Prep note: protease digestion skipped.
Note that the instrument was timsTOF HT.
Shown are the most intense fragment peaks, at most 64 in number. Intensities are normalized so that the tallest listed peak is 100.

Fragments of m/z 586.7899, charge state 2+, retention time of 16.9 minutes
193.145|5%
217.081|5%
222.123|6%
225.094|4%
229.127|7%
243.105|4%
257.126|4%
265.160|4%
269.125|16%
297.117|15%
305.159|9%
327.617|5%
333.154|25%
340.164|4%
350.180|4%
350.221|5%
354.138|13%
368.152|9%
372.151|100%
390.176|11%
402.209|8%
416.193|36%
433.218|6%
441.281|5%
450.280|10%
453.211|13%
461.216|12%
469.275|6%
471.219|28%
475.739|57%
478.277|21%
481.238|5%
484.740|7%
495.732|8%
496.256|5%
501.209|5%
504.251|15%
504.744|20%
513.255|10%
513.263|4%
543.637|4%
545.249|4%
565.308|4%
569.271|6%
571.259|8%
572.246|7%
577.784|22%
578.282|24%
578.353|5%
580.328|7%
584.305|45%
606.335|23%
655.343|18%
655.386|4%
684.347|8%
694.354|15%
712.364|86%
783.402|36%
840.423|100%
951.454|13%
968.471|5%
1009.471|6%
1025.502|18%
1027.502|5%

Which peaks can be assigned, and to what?
372.151 is y3; 840.423 is y9; 712.364 is y7; 475.739 is y10-H2O²⁺; 584.305 is y5; 783.402 is y8; 471.219 is y4; 333.154 is b3; 578.282 is precursor-NH3²⁺; 577.784 is precursor-H2O²⁺; 504.744 is b11-NH3²⁺; 655.343 is y6; 504.251 is b11-H2O²⁺; 694.354 is y7-H2O; 354.138 is y3-H2O; 453.211 is y4-H2O; 951.454 is y10-NH3; 461.216 is b5; 390.176 is b4; 513.255 is y11²⁺; 305.159 is a3; 684.347 is b8-H2O; 571.259 is b7-H2O; 572.246 is b7-NH3; 484.740 is y10²⁺; 433.218 is a5; 350.221 is internal LVH; 968.471 is y10; 217.081 is y2-H2O; 501.209 is b6-NH3; 513.263 is b11²⁺; 257.126 is internal QGA

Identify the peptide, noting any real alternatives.
FGQGAGALVHSE (very high, 99%)

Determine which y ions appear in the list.
y3, y4, y5, y6, y7, y8, y9, y10 and y11.

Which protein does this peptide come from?
Cysteine and glycine-rich protein 1 (Csrp1, P97315), residues 182 to 193.

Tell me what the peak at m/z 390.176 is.
What appears at m/z 390.176 is b4, namely the first 4 residues (FGQG), charge 1+.